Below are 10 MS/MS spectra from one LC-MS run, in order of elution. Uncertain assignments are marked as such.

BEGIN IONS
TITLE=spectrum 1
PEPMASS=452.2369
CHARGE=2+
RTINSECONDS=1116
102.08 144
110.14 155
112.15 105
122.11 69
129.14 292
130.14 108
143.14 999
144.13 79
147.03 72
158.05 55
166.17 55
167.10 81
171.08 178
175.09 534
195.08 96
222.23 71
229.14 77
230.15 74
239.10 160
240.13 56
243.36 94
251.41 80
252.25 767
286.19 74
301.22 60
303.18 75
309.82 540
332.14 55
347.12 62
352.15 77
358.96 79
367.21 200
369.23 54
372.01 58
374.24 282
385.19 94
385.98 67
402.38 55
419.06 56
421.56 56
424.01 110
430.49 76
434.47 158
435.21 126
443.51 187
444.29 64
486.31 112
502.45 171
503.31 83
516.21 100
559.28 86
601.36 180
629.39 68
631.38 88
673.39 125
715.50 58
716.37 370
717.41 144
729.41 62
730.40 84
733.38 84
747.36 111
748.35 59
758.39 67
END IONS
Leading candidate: GIDDTARR
Est. probability: 0.90
Matched intensity: 46%
Order not fixed by the main ion series: A6-R7
What each peak is:
- 143.14: a2
- 158.05: y1-NH3
- 171.08: b2
- 175.09: y1
- 252.25: y4++
- 286.19: b3
- 309.82: y5++
- 367.21: y6++
- 385.19: y3-NH3
- 402.38: y3
- 424.01: y7++
- 443.51: p-H2O++
- 486.31: y4-NH3
- 601.36: y5-NH3
- 729.41: b7
- 733.38: y6

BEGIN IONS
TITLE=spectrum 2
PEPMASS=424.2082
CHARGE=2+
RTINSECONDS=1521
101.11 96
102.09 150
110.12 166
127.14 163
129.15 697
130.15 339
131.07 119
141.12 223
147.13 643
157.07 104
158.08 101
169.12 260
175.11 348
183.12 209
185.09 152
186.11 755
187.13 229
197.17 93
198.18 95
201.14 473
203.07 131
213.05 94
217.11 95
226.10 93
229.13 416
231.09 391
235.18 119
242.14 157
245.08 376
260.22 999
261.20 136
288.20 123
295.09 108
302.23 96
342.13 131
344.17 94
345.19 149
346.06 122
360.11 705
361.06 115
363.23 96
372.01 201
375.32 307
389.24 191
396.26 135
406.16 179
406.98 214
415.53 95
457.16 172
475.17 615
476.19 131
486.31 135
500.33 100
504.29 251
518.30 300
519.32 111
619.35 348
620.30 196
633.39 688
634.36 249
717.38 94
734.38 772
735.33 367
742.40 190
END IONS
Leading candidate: IDDEDLK
Est. probability: 0.95
Matched intensity: 34%
Order not fixed by the main ion series: none
What each peak is:
- 129.15: y1-H2O
- 147.13: y1
- 201.14: a2
- 229.13: b2
- 260.22: y2
- 344.17: b3
- 375.32: y3
- 486.31: y4-H2O
- 504.29: y4
- 619.35: y5
- 734.38: y6
- 735.33: y6 M+1

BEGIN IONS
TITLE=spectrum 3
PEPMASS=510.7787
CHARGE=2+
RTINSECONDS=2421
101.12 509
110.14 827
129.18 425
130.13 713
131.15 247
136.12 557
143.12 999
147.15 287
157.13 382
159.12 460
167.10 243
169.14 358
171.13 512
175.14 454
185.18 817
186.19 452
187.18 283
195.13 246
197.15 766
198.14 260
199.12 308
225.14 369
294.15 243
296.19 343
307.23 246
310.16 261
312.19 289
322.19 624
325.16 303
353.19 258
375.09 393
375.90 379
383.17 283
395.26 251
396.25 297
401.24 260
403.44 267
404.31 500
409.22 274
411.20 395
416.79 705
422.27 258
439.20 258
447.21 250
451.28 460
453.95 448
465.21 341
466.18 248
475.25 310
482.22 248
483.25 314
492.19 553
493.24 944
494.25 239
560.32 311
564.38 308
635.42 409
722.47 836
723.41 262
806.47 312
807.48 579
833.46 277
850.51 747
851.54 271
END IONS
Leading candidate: AVQSALEFR
Est. probability: 0.99
Matched intensity: 26%
Order not fixed by the main ion series: A1-V2
What each peak is:
- 143.12: a2
- 157.13: y1-H2O
- 171.13: b2
- 175.14: y1
- 322.19: y2
- 439.20: b5-H2O
- 451.28: y3
- 564.38: y4
- 635.42: y5
- 722.47: y6
- 723.41: y6 M+1
- 833.46: y7-NH3
- 850.51: y7
- 851.54: y7 M+1

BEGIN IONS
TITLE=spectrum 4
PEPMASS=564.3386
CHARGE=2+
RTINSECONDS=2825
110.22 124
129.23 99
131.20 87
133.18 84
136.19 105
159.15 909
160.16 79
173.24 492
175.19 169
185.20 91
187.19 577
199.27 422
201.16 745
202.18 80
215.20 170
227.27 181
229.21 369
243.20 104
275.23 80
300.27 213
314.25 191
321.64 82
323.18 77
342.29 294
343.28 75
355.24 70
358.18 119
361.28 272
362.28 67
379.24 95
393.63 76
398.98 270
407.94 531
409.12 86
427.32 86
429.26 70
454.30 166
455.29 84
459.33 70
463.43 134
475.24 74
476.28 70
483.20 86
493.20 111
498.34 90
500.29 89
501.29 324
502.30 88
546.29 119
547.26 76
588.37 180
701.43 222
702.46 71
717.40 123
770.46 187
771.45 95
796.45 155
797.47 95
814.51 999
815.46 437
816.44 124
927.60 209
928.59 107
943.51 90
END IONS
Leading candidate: TVLLLSPEQK
Est. probability: 0.90
Matched intensity: 40%
Order not fixed by the main ion series: T1-V2, P7-E8, Q9-K10
What each peak is:
- 173.24: a2
- 201.16: b2
- 275.23: y2
- 314.25: b3
- 407.94: y7++
- 427.32: b4
- 501.29: y4
- 502.30: y4 M+1
- 588.37: y5
- 701.43: y6
- 702.46: y6 M+1
- 796.45: y7-H2O
- 814.51: y7
- 815.46: y7 M+1
- 927.60: y8
- 928.59: y8 M+1

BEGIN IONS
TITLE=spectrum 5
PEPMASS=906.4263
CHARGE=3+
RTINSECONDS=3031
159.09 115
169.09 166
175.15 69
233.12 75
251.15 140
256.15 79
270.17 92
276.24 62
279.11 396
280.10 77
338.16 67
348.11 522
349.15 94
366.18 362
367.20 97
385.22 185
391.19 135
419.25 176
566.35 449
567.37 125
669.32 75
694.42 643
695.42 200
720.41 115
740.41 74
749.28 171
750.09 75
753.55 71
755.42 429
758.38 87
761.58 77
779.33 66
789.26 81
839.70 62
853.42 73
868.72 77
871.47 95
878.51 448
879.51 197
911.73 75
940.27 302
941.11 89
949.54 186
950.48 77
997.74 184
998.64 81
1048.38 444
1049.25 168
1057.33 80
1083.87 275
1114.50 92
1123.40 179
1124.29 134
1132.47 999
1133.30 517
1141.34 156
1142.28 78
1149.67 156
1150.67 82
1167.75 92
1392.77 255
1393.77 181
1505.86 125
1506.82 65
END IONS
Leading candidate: no confident match

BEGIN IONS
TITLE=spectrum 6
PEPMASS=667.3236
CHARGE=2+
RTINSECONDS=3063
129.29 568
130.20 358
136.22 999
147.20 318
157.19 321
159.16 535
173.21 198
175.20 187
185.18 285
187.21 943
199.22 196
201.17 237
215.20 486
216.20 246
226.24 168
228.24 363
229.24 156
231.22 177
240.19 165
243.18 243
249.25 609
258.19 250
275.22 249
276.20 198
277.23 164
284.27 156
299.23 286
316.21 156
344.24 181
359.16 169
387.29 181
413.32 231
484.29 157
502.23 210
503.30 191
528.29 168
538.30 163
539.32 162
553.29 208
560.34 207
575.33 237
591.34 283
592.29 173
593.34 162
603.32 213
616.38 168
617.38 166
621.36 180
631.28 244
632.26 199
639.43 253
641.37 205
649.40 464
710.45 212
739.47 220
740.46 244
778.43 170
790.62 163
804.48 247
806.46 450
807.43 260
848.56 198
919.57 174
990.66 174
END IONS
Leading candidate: DVESVYLM[+15.9949]YAK
Est. probability: 0.70
What each peak is:
- 129.29: y1-H2O
- 136.22: immonium Y
- 147.20: y1
- 187.21: a2
- 201.17: y2-NH3
- 215.20: b2
- 316.21: a3
- 344.24: b3
- 413.32: b4-H2O
- 528.29: y4
- 560.34: y9++
- 641.37: y5
- 804.48: y6
- 806.46: b7
- 807.43: b7 M+1
- 990.66: y8

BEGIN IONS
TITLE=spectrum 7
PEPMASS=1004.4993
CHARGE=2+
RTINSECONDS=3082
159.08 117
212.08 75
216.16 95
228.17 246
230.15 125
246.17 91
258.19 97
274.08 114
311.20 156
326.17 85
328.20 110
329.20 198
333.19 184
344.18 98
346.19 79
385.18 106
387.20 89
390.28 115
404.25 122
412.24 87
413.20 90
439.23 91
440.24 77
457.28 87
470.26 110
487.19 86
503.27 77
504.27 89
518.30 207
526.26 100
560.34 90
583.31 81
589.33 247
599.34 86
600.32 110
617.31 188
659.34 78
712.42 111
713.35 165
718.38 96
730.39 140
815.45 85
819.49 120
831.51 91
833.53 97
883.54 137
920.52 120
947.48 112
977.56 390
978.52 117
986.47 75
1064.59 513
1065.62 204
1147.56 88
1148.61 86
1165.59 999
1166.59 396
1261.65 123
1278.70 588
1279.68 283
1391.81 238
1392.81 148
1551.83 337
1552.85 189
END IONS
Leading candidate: none found

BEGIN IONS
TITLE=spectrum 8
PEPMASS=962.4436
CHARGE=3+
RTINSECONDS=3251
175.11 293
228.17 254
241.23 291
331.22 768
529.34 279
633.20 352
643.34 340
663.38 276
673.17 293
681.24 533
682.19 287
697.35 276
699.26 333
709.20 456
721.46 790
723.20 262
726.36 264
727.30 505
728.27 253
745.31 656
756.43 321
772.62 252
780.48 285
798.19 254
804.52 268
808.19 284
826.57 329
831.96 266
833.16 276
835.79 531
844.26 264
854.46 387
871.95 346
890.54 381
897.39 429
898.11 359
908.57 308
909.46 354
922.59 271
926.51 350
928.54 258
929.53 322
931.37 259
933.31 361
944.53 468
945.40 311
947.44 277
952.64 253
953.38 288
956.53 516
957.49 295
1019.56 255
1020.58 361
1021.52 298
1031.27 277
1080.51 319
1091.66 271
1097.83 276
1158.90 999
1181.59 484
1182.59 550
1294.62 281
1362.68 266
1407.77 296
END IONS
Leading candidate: no peptide assigned

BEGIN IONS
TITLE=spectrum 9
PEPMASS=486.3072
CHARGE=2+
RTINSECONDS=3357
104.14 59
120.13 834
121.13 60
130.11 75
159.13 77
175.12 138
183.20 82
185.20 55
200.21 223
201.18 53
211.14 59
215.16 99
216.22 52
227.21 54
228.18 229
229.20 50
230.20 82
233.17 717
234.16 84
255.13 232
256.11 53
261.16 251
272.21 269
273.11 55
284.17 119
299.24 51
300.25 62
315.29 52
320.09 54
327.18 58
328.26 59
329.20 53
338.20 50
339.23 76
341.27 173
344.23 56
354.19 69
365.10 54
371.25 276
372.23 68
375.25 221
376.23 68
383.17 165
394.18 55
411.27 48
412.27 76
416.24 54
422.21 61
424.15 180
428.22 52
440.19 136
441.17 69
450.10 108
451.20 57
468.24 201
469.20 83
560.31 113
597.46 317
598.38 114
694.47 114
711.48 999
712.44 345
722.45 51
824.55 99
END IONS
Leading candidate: FLNIIVPR
Est. probability: 0.90
Matched intensity: 48%
Order not fixed by the main ion series: none
What each peak is:
- 175.12: y1
- 233.17: a2
- 255.13: y2-NH3
- 261.16: b2
- 272.21: y2
- 299.24: y5++
- 354.19: y3-NH3
- 371.25: y3
- 372.23: y3 M+1
- 375.25: b3
- 376.23: b3 M+1
- 597.46: y5
- 598.38: y5 M+1
- 694.47: y6-NH3
- 711.48: y6
- 712.44: y6 M+1
- 824.55: y7

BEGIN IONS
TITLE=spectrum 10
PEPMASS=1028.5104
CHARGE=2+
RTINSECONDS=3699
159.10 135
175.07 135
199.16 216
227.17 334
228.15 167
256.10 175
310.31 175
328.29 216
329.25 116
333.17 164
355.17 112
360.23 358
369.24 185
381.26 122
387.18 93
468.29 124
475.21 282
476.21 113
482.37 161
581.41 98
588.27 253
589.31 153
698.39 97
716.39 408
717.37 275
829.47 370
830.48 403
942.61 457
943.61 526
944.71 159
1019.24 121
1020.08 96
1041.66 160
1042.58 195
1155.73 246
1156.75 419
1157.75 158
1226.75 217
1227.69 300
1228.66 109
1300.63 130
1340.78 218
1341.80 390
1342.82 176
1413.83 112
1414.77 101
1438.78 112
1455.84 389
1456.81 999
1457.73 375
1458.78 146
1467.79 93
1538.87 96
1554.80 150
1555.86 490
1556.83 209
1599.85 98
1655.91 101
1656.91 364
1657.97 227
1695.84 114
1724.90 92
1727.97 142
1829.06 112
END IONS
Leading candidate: no peptide assigned

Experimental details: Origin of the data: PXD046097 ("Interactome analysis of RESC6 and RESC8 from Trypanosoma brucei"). The sample was taken from Trypanosoma brucei. Experimental condition: strain: procyclic form 29-13; material: mitochondrial extract; extract: streptavidin pulldown of biotinylated proteins; genotype: RESC6-TurboID, RESC14 RNAi. The enzyme used for digestion was trypsin. MS2 spectra: HCD, acquired on Orbitrap Fusion Lumos. Expect fragment mass errors of up to 0.5 m/z.